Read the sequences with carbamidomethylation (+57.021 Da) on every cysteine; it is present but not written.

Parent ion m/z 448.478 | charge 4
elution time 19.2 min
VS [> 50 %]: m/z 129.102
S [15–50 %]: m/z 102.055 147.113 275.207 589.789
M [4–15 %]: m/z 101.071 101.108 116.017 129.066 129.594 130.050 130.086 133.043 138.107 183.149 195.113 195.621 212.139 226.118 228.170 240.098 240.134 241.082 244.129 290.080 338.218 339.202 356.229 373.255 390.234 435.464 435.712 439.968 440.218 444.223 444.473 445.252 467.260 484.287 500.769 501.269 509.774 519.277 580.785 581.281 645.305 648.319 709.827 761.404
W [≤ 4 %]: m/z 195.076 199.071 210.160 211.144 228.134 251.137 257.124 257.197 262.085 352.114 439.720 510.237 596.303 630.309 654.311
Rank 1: KVQQECEKLEEDKK (confident)
Mods: only the fixed ones
Theoretical neutral mass: 1789.8880 Da
From protein: Putative ankyrin repeat domain-containing protein 20A12 pseudogene (ANKRD20A12P, Q8NF67)
Species: Homo sapiens
Measured neutral mass: 1789.883 Da
Ions assigned: 101.071 Imm-Q, 101.108 a1, 102.055 Imm-E, 129.102 y1-18, 129.594 y2-17^2+, 130.086 y1-17, 133.043 Imm-C(cam), 138.107 y2^2+, 147.113 y1, 195.621 y3^2+, 210.160 b2-18, 211.144 b2-17, 228.134 VQ internal, 228.170 b2, 244.129 DK internal, 251.137 y4-18^2+, 257.124 QQ internal, 257.197 y2-18, 262.085 EC-28 internal, 275.207 y2, 290.080 EC internal, 338.218 b3-18, 339.202 b3-17, 356.229 b3, 390.234 y3, 444.223 prec-17^4+, 444.473 prec-17^4+ 13C, 445.252 y7^2+, 467.260 b4-17, 484.287 b4, 500.769 y8-18^2+, 501.269 y4-18, 509.774 y8^2+, 519.277 y4, 580.785 y9-18^2+, 581.281 y9-17^2+, 589.789 y9^2+, 596.303 b5-17, 630.309 y5-18, 645.305 y10-18^2+, 648.319 y5, 654.311 y10^2+, 709.827 y11-17^2+, 761.404 y6

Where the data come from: Sampled organism(s): Homo sapiens. The sample: method: strong cation exchange fractionation; extract: strong cation exchange peptide fraction; fraction: SCX fraction 5. Protease: trypsin. The data were collected using HCD fragmentation.